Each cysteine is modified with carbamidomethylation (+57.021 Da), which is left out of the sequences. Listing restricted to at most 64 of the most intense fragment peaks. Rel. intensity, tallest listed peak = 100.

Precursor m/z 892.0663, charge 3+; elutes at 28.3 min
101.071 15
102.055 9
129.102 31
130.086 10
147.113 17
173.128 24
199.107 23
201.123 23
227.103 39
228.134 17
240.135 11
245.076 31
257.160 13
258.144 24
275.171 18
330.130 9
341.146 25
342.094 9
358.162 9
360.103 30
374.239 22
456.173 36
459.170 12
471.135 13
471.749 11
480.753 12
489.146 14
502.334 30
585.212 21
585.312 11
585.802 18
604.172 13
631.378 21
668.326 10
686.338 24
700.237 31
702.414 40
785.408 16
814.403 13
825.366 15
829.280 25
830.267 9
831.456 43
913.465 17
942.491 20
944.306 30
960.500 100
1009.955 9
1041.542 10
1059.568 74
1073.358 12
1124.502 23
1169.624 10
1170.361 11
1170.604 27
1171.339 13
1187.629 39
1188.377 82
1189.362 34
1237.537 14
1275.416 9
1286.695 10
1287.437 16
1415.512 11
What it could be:
1. LSPENDEDEDEDVQVEEAEKVQK 99%
Modifications: none; Theoretical neutral mass: 2673.1777 Da; Explained intensity: 72%; Bonds covered: 13 of 22; Neutral mass: 2673.177 Da; Order taken from the database: L1-S2, P3-D6, E7-D12
Peak labels: y8 (960.500), y9 (1059.568), y7 (831.456), y6 (702.414), internal-PE (227.103), y10 (1187.629), internal-PEND (456.173), internal-PENDED (700.237), y1-H2O (129.102), internal-DE (245.076), y4 (502.334), internal-DED (360.103), y10-NH3 (1170.604), internal-PEN (341.146), y2-NH3 (258.144), a2 (173.128), b2 (201.123), internal-PE-CO (199.107), y3 (374.239), internal-PENDE (585.212), y5 (631.378), y8-H2O (942.491), y2 (275.171), y10-NH3²⁺ (585.802), internal-VQ (228.134), y1 (147.113), y21³⁺ (825.366), imm(Q) (101.071), y21²⁺ (1237.537), internal-DEDE (489.146), y2-H2O (257.160), internal-DEDV (459.170), y8²⁺ (480.753), y8-H2O²⁺ (471.749), y10-H2O²⁺ (585.312), y10-H2O (1169.624), y11 (1286.695), y1-NH3 (130.086), internal-EEA (330.130), imm(E) (102.055), internal-DED-H2O (342.094), y17²⁺ (1009.955), internal-VEE (358.162)

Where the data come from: Conditions of this sample: run type: standard. Fragmentation used: HCD. These are synthetic peptides, not a digest.